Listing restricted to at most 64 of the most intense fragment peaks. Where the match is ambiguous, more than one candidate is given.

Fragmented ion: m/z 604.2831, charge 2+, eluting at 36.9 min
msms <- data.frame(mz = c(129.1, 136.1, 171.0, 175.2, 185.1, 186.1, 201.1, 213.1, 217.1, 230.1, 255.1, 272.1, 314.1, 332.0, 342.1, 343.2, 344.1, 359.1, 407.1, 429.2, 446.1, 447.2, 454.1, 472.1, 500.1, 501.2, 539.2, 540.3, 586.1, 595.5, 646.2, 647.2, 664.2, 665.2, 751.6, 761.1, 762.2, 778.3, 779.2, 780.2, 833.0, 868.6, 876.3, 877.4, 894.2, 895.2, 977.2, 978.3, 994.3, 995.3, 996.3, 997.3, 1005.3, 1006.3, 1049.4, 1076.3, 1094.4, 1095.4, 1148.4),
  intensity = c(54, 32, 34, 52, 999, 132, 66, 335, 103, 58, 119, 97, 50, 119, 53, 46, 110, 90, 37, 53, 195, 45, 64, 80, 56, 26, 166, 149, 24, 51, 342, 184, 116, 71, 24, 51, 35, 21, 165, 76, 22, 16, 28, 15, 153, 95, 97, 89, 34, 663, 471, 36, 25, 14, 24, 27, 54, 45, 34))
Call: LVTDDW(+31.99)SSPR
Confidence: good, 90%
Could also be: none found
Modifications: dioxidation on W6; Chemical formula: C51H78N14O20; Theoretical neutral mass: 1206.5517 Da; Intensity explained: 69%; Bonds covered: 9 of 9; Protein's organism: Xenopus laevis; Neutral mass: 1206.552 Da
Ions assigned:
y1: 175.2
a2: 185.1
b2: 213.1
y2-NH3: 255.1
y2: 272.1
b3: 314.1
y3-NH3: 342.1
y3: 359.1
b4: 429.2
y4: 446.1
y4 13C: 447.2
y5-H2O: 646.2
y5: 664.2
y6-H2O: 761.1
y6: 779.2
y6 13C: 780.2
y7-H2O: 876.3
y7-H2O 13C: 877.4
y7: 894.2
y7 13C: 895.2
y8-H2O: 977.2
y8: 995.3
y8 13C: 996.3
y9-H2O: 1076.3
y9: 1094.4
y9 13C: 1095.4

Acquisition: Species sampled: Xenopus laevis. Sample conditions: material: egg extract; extract: biotinylated H3.3 N-terminal tail peptide pull-down, streptavidin beads. Digestion protease: trypsin. Data were collected with HCD fragmentation on Orbitrap Fusion. Low-resolution MS/MS; allow 0.5 m/z on fragment masses.